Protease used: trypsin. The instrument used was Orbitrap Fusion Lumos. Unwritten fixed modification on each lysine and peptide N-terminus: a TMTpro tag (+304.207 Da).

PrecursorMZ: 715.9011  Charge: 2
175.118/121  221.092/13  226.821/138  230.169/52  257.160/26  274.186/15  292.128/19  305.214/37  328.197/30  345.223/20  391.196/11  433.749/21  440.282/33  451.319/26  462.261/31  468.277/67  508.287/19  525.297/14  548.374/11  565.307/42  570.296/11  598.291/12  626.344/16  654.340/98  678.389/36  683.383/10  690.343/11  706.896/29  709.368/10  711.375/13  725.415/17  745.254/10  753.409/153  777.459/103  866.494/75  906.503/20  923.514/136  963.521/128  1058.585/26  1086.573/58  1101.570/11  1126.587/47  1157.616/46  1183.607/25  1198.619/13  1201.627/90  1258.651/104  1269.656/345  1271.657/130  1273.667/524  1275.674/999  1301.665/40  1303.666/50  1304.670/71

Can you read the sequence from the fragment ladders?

The precursor ion (m/z 715.9011, charge 2+) has a neutral mass of 1429.788 Da.

y series (read from the C-terminus; start 19.018, water plus a proton):
y1 175.118: +156.100 = R
y2 274.186: +99.068 = V
y3 345.223: +71.037 = A
y4 508.287: +163.064 = Y
y5 565.307: +57.020 = G
y6 678.389: +113.082 = L/I
y7 777.459: +99.070 = V
y8 906.503: +129.044 = E
y9 963.521: +57.018 = G
Delta mass, final y ion to intact peptide (MH+): 467.27 = Y with the terminal +304.21

b series, N-terminal residue first, counted from a proton (1.007):
b1 468.277: +467.270 = Y with the terminal +304.21
b2 525.297: +57.020 = G
b3 654.340: +129.043 = E
b4 753.409: +99.069 = V
b5 866.494: +113.085 = L/I
b6 923.514: +57.020 = G
b7 1086.573: +163.059 = Y
b8 1157.616: +71.043 = A
Whole peptide (MH+, less water) minus the last b ion: 255.17 = a mass that would fit R + V

Peptide: YGEVIGYAVR | calculated mass: 1429.789 Da. The masses do not tell L from I, so that choice is not read from the ladders.

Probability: 99%
Fragment annotation: {"175.118": "y1", "274.186": "y2", "345.223": "y3", "508.287": "y4", "565.307": "y5", "678.389": "y6", "777.459": "y7", "906.503": "y8", "963.521": "y9", "468.277": "b1", "525.297": "b2", "654.340": "b3", "753.409": "b4", "866.494": "b5", "923.514": "b6", "1086.573": "b7", "1157.616": "b8", "257.160": "y2-NH3", "328.197": "y3-NH3", "440.282": "a1", "626.344": "a3", "725.415": "a4", "1058.585": "a7", "706.896": "p-H2O 2+", "292.128": "internal GYA", "391.196": "internal GYAV", "305.214": "cleaved tag"}